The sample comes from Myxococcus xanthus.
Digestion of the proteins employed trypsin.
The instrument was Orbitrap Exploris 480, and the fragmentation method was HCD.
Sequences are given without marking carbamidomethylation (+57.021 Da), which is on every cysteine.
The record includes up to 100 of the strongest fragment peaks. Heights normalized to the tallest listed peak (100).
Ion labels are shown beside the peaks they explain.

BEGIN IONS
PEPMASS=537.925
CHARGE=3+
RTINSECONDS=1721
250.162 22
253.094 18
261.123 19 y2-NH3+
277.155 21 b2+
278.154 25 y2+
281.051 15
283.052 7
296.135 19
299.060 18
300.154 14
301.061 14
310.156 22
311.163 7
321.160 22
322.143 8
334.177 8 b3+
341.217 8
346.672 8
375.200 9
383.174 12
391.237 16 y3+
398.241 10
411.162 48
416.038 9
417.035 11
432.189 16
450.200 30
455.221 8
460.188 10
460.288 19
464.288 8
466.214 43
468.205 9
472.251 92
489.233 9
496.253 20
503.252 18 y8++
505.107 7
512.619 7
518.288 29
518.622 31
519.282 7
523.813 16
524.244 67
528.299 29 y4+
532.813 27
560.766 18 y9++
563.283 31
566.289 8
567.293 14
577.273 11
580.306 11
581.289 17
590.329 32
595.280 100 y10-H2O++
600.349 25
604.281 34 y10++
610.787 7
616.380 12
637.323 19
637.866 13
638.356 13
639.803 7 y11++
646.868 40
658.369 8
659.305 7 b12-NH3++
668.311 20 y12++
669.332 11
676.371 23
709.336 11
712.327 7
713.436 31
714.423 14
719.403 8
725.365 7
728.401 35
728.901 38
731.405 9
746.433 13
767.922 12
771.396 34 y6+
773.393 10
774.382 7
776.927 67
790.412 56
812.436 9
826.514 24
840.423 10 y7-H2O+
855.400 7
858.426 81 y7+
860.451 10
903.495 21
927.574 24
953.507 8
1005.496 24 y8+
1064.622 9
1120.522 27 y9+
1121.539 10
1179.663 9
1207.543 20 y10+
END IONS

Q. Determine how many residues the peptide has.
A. Residue count: 14.

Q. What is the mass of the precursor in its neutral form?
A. 1610.753 Da = 3 × (m/z − 1.00728).

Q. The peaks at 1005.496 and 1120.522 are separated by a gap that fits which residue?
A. Gap 115.026: asparagine (N) with deamidation, residue mass 115.027.

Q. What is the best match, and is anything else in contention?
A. YIGASN[+0.9840]FSGWHLMK
Confidence in the match: 99%

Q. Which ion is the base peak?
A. m/z 595.280 is assigned as y10-H2O++, that is, the last 10 residues (SNFSGWHLMK), charge 2+ after loss of water.

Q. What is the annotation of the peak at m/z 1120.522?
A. m/z 1120.522 is labelled y9+, which refers to the last 9 residues (NFSGWHLMK), charge 1+.

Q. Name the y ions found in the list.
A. y2, y3, y4, y6, y7, y8, y9, y10, y11 and y12.